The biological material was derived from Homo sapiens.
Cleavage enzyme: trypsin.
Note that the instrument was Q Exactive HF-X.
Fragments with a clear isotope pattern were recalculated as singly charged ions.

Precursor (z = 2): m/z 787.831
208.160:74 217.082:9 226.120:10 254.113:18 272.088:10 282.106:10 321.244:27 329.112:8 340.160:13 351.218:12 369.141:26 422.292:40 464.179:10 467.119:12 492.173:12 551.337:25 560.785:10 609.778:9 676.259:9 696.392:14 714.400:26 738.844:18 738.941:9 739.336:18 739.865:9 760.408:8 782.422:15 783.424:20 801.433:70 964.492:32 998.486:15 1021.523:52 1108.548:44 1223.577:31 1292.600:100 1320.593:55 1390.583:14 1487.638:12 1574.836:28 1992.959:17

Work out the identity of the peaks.
208.160 -> y2, 321.244 -> y3, 422.292 -> y4, 551.337 -> y5, 714.400 -> y6, 801.433 -> y7, 964.492 -> y8, 1021.523 -> y9, 1108.548 -> y10, 1223.577 -> y11, 1390.583 -> y12, 1487.638 -> y13, 467.119 -> b4, 696.392 -> y6-H2O, 783.424 -> y7-H2O, 1292.600 -> y12-H3PO4, 254.113 -> b3-H3PO4, 369.141 -> b4-H3PO4, 676.259 -> b7-H3PO4, 738.844 -> parent-H3PO4(2+)

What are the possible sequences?
SPS(+79.97)DSGYSYETIGK(+4.03)
Estimated confidence: probable, 90%
Alternatives: S(+79.97)PSDSGYSYETIGK(+4.03) [unlikely, 10%]
Same sequence; the site is what is uncertain.